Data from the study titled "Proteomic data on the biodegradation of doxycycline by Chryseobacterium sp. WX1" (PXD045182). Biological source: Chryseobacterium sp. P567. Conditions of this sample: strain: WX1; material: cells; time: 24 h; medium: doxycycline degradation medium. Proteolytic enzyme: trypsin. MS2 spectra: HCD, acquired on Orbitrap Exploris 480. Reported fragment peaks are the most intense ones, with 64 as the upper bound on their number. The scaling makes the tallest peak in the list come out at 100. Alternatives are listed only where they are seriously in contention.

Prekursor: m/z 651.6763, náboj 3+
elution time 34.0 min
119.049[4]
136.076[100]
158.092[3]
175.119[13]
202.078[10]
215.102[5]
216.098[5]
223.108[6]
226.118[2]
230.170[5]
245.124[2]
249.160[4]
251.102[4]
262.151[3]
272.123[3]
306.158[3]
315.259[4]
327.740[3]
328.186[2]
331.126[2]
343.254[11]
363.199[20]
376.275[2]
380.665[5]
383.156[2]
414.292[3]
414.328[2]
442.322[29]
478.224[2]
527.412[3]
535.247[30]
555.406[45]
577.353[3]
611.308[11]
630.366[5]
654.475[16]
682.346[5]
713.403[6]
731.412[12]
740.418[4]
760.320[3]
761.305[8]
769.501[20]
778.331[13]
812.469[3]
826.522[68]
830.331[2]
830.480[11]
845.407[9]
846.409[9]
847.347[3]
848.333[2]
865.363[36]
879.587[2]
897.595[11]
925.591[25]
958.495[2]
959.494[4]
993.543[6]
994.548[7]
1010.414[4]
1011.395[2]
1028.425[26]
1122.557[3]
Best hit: (tmt)-LVIVDGVYSQDGDTSR (0.99)
Mods: a TMT 6/10/11-plex tag on the N-terminus
Precursor error: +0.9 ppm
Intensity explained: 80%
Cleavages seen: 14 of 15
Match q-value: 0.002
Protein match: Aminotransferase class I/II-fold pyridoxal phosphate-dependent enzyme (EU348_21135, A0A411DT26)
Residues whose order the peaks leave open: Q10-D11
Interpreted peaks: 136.08 -> immonium Y | 158.09 -> y1-NH3 | 175.12 -> y1 | 215.10 -> int(VD) | 216.10 -> int(SQ) | 223.11 -> int(YS-CO) | 230.17 -> intact tag | 245.12 -> y2-NH3 | 251.10 -> int(YS) | 262.15 -> y2 | 272.12 -> int(VDG) | 315.26 -> a1 | 328.19 -> int(IVD) | 331.13 -> int(SQD) | 343.25 -> b1 | 363.20 -> y3 | 380.67 -> y7-H2O 2+ | 414.33 -> a2 | 442.32 -> b2 | 478.22 -> y4 | 527.41 -> a3 | 535.25 -> y5 | 555.41 -> b3 | 654.48 -> b4 | 760.32 -> y7-H2O | 761.31 -> y7-NH3 | 769.50 -> b5 | 778.33 -> y7 | 826.52 -> b6 | 847.35 -> y8-H2O | 848.33 -> y8-NH3 | 865.36 -> y8 | 897.60 -> a7 | 925.59 -> b7 | 1010.41 -> y9-H2O | 1011.40 -> y9-NH3 | 1028.43 -> y9